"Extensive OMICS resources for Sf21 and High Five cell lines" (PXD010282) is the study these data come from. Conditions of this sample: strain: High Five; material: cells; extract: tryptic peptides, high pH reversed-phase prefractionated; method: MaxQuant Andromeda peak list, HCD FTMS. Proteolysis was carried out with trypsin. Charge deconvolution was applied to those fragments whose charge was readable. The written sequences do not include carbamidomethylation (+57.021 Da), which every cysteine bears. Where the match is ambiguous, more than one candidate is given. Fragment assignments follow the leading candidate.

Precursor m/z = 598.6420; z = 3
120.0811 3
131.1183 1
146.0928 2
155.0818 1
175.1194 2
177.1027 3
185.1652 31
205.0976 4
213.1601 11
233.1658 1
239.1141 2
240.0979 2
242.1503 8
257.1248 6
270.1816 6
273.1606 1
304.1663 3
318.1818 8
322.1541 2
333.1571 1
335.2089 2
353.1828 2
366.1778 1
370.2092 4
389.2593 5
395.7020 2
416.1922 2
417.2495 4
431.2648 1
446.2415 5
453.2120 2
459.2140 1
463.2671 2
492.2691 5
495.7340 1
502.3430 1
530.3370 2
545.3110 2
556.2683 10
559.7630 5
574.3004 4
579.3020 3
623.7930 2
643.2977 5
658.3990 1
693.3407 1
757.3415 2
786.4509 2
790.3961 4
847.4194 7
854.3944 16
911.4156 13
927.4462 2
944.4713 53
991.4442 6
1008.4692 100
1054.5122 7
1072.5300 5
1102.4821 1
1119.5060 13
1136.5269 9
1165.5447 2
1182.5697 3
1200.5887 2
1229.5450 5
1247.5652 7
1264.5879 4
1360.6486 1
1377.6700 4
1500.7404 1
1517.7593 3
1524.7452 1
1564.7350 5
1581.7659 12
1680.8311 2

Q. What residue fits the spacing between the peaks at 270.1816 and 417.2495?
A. Between the peaks lies a gap of 147.0679, matching phenylalanine (F), for which the residue mass is 147.0684.

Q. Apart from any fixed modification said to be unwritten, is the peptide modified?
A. Yes, oxidation on M15.

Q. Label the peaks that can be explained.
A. 120.0811 is imm F; 155.0818 is internal PG; 175.1194 is y1; 177.1027 is internal GF-28; 185.1652 is a2; 205.0976 is internal GF; 213.1601 is b2; 242.1503 is internal LQ; 257.1248 is internal QQ; 270.1816 is b3; 304.1663 is internal VGF; 318.1818 is internal GFL; 322.1541 is y2; 366.1778 is internal PGPN; 370.2092 is internal LQQ; 417.2495 is b4; 446.2415 is internal GFLQ; 453.2120 is internal PGPNS; 459.2140 is y3; 492.2691 is y4-64; 495.7340 is y9-18^2; 502.3430 is a5; 530.3370 is b5; 556.2683 is y4; 559.7630 is y10-18^2; 579.3020 is y5-64; 623.7930 is y11-18^2; 643.2977 is y5; 658.3990 is b6; 693.3407 is y6-64; 757.3415 is y6; 786.4509 is b7; 790.3961 is y7-64; 847.4194 is y8-64; 854.3944 is y7; 911.4156 is y8; 944.4713 is y9-64; 991.4442 is y9-17; 1008.4692 is y9; 1072.5300 is y10-64; 1119.5060 is y10-17; 1136.5269 is y10; 1200.5887 is y11-64; 1247.5652 is y11-17; 1264.5879 is y11; 1360.6486 is y12-17; 1377.6700 is y12; 1517.7593 is y14-64; 1524.7452 is y13; 1564.7350 is y14-17; 1581.7659 is y14; 1680.8311 is y15

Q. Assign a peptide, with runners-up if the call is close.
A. LVGFLQQPGPNSPHM(ox)R, 99%

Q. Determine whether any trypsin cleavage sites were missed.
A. No missed sites.

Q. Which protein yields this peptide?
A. Protein DEK (LOC113494226, A0A7E5VIU7, Trichoplusia ni), residues 321 to 336.

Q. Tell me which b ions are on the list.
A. b2, b3, b4, b5, b6 and b7.

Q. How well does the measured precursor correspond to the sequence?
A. The m/z should be 598.6420 in theory, so the error is -0.1 ppm.